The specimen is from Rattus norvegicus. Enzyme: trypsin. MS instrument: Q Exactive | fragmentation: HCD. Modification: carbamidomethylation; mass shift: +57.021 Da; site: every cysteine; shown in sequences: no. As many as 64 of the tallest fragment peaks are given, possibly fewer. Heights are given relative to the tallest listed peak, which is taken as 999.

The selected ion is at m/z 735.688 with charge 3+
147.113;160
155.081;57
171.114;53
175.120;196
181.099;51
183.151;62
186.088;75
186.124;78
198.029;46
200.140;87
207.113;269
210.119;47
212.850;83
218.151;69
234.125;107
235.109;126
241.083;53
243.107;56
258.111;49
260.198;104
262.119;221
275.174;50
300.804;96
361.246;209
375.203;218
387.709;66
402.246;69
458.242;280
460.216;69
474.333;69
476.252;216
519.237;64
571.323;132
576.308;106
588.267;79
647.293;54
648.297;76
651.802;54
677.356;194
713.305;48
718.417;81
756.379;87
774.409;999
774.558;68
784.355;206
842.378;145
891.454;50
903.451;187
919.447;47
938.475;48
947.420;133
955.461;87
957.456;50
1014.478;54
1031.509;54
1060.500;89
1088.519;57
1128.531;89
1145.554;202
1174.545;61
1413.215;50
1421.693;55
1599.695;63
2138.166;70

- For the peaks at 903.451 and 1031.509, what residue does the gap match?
  Subtraction gives 128.058, which matches the residue mass of glutamine (Q) (128.059).

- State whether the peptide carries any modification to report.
  No, none to report.

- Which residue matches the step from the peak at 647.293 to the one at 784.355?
  That is a gap of 137.062, so it matches histidine (H) (residue mass 137.059).

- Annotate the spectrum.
  175.120 (y1) | 402.246 (y3) | 576.308 (y5) | 677.356 (y6) | 774.409 (y7) | 387.709 (y7(2+)) | 903.451 (y8) | 1031.509 (y9) | 1088.519 (y10) | 1145.554 (y11) | 1421.693 (y13) | 235.109 (b2) | 519.237 (b4) | 647.293 (b5) | 784.355 (b6) | 947.420 (b7) | 1060.500 (b8) | 1174.545 (b10) | 651.802 (b11(2+)) | 1014.478 (y9-17) | 1128.531 (y11-17) | 207.113 (a2) | 171.114 (internal LG) | 186.088 (internal GQ) | 243.107 (internal GGQ) | 258.111 (internal QE)

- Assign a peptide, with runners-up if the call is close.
  - SFFHQHYLGGQEPTSSNIR: 99%